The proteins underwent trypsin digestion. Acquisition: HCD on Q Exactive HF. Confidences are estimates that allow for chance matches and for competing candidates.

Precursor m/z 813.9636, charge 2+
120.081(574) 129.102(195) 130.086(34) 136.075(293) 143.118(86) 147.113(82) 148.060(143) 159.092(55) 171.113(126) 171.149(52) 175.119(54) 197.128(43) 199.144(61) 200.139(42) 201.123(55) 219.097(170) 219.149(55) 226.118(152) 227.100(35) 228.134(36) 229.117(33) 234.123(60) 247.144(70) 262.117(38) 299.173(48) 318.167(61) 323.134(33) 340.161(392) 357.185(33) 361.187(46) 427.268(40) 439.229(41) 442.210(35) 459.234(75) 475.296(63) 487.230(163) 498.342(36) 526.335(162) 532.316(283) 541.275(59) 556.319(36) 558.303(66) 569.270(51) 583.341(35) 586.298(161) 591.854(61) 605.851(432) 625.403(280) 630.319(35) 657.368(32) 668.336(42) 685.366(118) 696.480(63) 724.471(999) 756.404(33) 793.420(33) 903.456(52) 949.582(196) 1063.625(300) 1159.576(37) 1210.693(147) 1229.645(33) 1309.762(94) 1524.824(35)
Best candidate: KGQLVVVPQNFVVAE (confidence 0.99)
Modified residues: none
Chemical formula: C75H123N19O21
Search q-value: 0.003
Stretches of unproven order: K1-L4, P8-Q9
What each peak is: 148.060 is y1 +E, 219.097 is y2 +A, 318.167 is y3 +V, 903.456 is y8, 427.268 is b4, 526.335 is b5 +V, 625.403 is b6 +V, 724.471 is b7 +V, 949.582 is b9 +PQ, 475.296 is b9++, 1063.625 is b10 +N, 532.316 is b10++, 1210.693 is b11 +F, 605.851 is b11++, 1309.762 is b12 +V, 498.342 is a5, 696.480 is a7, 143.118 is internal VA-CO, 171.113 is internal VA, 171.149 is internal VV-CO, 197.128 is internal VP, 199.144 is internal VV, 219.149 is internal FV-CO, 226.118 is internal PQ, 234.123 is internal NF-CO, 247.144 is internal FV, 262.117 is internal NF, 299.173 is internal GQL, 340.161 is internal PQN, 361.187 is internal NFV, 439.229 is internal VPQN, 487.230 is internal PQNF, 586.298 is internal PQNFV, 685.366 is internal PQNFVV, 120.081 is F immonium